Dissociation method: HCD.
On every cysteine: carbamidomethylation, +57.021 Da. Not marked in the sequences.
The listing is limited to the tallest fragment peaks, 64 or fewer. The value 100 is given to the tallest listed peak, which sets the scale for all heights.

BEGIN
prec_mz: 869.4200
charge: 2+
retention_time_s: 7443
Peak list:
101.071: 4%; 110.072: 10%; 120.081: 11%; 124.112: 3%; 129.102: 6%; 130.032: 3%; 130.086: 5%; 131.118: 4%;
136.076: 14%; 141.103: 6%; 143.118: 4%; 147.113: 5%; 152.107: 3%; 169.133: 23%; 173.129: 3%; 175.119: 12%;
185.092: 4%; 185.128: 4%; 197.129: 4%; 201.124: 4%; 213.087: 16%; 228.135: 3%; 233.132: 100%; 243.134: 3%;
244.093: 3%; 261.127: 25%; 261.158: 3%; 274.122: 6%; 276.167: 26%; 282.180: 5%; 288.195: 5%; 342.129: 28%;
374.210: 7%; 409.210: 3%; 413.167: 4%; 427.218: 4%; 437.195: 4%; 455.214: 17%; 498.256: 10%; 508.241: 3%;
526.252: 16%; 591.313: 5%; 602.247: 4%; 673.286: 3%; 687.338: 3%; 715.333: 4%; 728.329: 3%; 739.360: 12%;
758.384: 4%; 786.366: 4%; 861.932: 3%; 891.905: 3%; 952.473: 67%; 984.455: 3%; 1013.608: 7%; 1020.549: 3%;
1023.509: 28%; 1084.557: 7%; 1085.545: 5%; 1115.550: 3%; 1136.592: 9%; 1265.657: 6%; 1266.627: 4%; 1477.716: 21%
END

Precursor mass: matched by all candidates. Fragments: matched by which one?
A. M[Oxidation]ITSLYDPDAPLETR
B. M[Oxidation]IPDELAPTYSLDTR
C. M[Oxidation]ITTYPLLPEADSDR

B fits best. Matched b and y ions: 5 for A, 12 for B and 4 for C.

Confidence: high, 99%
Fragment matches: Imm-Y = 136.08, int(SL-CO) = 173.13, y(1) = 175.12, int(PD-CO) = 185.09, int(LA) = 185.13, b(2)-CH4SO = 197.13, int(SL) = 201.12, int(PD) = 213.09, a(2) = 233.13, int(EL) = 243.13, b(2) = 261.13, y(2) = 276.17, int(LAP) = 282.18, int(PDE) = 342.13, b(4)-CH4SO = 409.21, int(IPDE) = 455.21, int(PDELA) = 526.25, y(5) = 591.31, b(5) = 602.25, a(6) = 687.34, b(6) = 715.33, y(13)++ = 739.36, b(7) = 786.37, y(8) = 952.47, y(9) = 1023.51, y(10) = 1136.59, y(13) = 1477.72